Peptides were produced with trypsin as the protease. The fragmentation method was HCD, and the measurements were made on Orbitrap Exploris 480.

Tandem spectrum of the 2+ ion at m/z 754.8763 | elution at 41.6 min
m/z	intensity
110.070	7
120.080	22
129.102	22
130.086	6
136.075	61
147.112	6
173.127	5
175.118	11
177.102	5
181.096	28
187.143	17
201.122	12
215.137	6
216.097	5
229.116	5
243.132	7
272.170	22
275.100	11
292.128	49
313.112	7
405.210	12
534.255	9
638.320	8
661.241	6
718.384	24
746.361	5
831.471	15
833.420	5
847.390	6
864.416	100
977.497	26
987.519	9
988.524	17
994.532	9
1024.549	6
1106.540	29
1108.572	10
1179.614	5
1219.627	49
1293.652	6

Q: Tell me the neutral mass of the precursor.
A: The neutral mass is 1507.738 Da, from (m/z − 1.00728) × 2.

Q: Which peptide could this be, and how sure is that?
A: QSNANYIGFLEPR
Assignment confidence: firm
Other possibilities: none in contention

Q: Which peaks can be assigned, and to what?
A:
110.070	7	unknown
120.080	22	imm(F)
129.102	22	unknown
130.086	6	unknown
136.075	61	imm(Y)
147.112	6	unknown
173.127	5	unknown
175.118	11	y1
177.102	5	unknown
181.096	28	unknown
187.143	17	unknown
201.122	12	unknown
215.137	6	unknown
216.097	5	b2
229.116	5	unknown
243.132	7	unknown
272.170	22	y2
275.100	11	unknown
292.128	49	unknown
313.112	7	b3-NH3
405.210	12	unknown
534.255	9	unknown
638.320	8	y11-H2O²⁺
661.241	6	unknown
718.384	24	y6
746.361	5	prec-NH3²⁺
831.471	15	y7
833.420	5	unknown
847.390	6	unknown
864.416	100	unknown
977.497	26	y8-NH3
987.519	9	unknown
988.524	17	unknown
994.532	9	y8
1024.549	6	unknown
1106.540	29	unknown
1108.572	10	y9
1179.614	5	y10
1219.627	49	unknown
1293.652	6	y11

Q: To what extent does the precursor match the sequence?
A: The deviation from the calculated m/z of 754.8782 is -2.6 ppm.

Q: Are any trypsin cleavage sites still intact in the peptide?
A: No site was missed.